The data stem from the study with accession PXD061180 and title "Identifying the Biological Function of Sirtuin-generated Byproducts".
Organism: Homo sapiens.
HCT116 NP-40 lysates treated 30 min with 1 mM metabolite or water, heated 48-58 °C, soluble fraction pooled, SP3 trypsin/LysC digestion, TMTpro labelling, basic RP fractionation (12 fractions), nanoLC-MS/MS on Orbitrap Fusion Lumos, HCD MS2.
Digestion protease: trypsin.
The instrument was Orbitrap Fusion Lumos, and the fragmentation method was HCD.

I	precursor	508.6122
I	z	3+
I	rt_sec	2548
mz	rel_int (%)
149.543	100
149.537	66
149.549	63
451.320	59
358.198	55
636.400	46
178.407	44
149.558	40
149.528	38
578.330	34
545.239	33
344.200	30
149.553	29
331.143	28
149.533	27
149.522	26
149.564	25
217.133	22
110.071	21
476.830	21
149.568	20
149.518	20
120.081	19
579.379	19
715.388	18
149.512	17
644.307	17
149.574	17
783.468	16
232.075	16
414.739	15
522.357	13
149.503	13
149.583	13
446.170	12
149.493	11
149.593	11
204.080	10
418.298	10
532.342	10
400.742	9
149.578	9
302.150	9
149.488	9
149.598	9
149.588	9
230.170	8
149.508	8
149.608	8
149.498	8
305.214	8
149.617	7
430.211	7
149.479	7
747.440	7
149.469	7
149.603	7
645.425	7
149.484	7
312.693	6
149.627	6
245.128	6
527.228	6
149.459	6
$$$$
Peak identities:
mz,ion
451.320,y1+
522.357,y2+
579.379,y3+
636.400,y4+
783.468,y5+
232.075,b2+
331.143,b3+
430.211,b4+
545.239,b5+
644.307,b6+
527.228,b5-H2O+
204.080,a2+
302.150,internal-PFG
120.081,immonium F
305.214,cleaved tag
Best candidate: C[Carbamidomethyl]AVVDVPFGGAK[TMTpro] (high, 99%)
Monoisotopic mass: 1522.8138 Da | Precursor neutral mass: 1522.815 Da | Order not fixed by the main ion series: C1-A2